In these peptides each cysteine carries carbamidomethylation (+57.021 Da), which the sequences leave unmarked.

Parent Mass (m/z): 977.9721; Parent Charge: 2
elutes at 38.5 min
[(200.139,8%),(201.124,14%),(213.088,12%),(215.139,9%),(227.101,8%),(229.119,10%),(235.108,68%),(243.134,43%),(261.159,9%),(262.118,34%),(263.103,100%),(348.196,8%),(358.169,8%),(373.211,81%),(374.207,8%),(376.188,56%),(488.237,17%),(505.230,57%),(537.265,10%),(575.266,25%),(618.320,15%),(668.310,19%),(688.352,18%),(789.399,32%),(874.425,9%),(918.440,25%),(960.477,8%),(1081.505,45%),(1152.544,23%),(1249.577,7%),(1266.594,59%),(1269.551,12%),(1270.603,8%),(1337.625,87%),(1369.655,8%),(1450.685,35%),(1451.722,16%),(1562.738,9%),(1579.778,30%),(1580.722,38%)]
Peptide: DFIEIANAYETLSDPEK
Probability: 0.99
Modified residues: none
Chemical formula: C87H131N19O32
Monoisotopic mass: 1953.9208 Da
Explained intensity: 77%
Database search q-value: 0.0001
Stretches of unproven order: D1-F2, P15-K17
Marked peaks: 201.12 -> int(LS); 213.09 -> int(DP); 215.14 -> int(TL); 227.10 -> int(PE); 235.11 -> a(2); 243.13 -> int(IE); 261.16 -> int(FI); 263.10 -> b(2); 348.20 -> a(3); 373.21 -> y(3); 376.19 -> b(3); 488.24 -> y(4); 505.23 -> b(4); 575.27 -> y(5); 618.32 -> b(5); 688.35 -> y(6); 789.40 -> y(7); 874.43 -> b(8); 918.44 -> y(8); 1081.51 -> y(9); 1152.54 -> y(10); 1249.58 -> b(11)-H2O; 1266.59 -> y(11); 1337.63 -> y(12); 1562.74 -> y(14)-NH3

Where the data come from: The digesting enzyme was trypsin. Fragmentation | HCD.